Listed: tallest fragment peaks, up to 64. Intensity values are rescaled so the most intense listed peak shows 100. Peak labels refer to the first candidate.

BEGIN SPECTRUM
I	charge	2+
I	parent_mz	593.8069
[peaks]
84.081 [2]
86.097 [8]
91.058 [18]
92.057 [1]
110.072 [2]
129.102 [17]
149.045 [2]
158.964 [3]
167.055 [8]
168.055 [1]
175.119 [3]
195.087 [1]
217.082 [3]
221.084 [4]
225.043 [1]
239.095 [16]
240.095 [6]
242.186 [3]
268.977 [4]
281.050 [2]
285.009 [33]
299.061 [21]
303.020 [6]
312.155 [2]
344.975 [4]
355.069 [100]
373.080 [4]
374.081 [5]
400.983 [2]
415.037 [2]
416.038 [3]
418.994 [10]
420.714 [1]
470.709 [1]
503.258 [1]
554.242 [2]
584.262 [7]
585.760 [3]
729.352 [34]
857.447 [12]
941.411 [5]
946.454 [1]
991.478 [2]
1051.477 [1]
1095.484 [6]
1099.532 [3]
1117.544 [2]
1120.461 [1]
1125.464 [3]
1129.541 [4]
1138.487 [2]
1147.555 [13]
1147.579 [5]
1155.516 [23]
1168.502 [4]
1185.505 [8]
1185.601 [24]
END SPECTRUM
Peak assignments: 175.119 y1; 503.258 y4; 729.352 y6; 857.447 y7; 217.082 b2; 420.714 y7-NH3(2+); 312.155 b3-H2O; 84.081 immonium K-NH3; 86.097 immonium L/I
Best hit: DTIKPEQAER
How sure: 90%
Lower-ranked matches: none
Modified residues: none | Formula: C49H83N15O19 | Monoisotopic mass: 1185.5990 Da | Precursor error: +0.2 ppm | Share of listed intensity explained: 14% | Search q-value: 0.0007 | Measured neutral mass: 1185.599 Da

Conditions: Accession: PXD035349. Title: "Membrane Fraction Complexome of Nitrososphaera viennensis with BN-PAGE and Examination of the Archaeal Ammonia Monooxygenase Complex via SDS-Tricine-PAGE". Sample organism: Nitrososphaera viennensis EN76. The protein sample was treated with trypsin for digestion. The instrument in this experiment was Q Exactive HF. These are deconvoluted peaks, so an ion of higher charge, the precursor included, can appear at its 1+ m/z.